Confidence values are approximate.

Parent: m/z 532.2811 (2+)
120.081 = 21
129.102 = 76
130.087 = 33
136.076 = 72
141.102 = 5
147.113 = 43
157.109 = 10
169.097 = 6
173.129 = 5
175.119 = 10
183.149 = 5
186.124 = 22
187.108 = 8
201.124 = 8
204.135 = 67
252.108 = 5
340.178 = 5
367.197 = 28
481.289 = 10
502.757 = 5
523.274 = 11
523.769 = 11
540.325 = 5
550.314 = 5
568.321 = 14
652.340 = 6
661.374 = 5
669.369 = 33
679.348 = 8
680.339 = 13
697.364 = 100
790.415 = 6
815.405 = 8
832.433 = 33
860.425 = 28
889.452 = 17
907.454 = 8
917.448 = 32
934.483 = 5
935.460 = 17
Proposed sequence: RPLNSEYGK
Certainty: 0.99
Modified residues: none
Mass error: +1.7 ppm
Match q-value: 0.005
Observed mass: 1062.548 Da
Order taken from the database: P2-N4
What each peak is:
120.081 = 21 <unassigned>
129.102 = 76 <y1-H2O>
130.087 = 33 <y1-NH3>
136.076 = 72 <imm. Y>
141.102 = 5 <unassigned>
147.113 = 43 <y1>
157.109 = 10 <unassigned>
169.097 = 6 <unassigned>
173.129 = 5 <unassigned>
175.119 = 10 <unassigned>
183.149 = 5 <unassigned>
186.124 = 22 <y2-H2O>
187.108 = 8 <y2-NH3>
201.124 = 8 <unassigned>
204.135 = 67 <y2>
252.108 = 5 <unassigned>
340.178 = 5 <b6-H2O++>
367.197 = 28 <y3>
481.289 = 10 <b4>
502.757 = 5 <unassigned>
523.274 = 11 <prec-H2O++>
523.769 = 11 <prec-NH3++>
540.325 = 5 <a5>
550.314 = 5 <b5-H2O>
568.321 = 14 <b5>
652.340 = 6 <unassigned>
661.374 = 5 <unassigned>
669.369 = 33 <a6>
679.348 = 8 <b6-H2O>
680.339 = 13 <b6-NH3>
697.364 = 100 <b6>
790.415 = 6 <unassigned>
815.405 = 8 <unassigned>
832.433 = 33 <a7>
860.425 = 28 <b7>
889.452 = 17 <a8>
907.454 = 8 <y8>
917.448 = 32 <b8>
934.483 = 5 <unassigned>
935.460 = 17 <unassigned>

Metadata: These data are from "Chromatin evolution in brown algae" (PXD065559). Sample conditions: organism: Undaria pinnatifida; medium: Provasoli enriched seawater; extract: acid-extracted histones, in-gel trypsin digest; method: Orbitrap Astral, data-dependent acquisition. Digestion was done with trypsin. How were the ions fragmented? By HCD.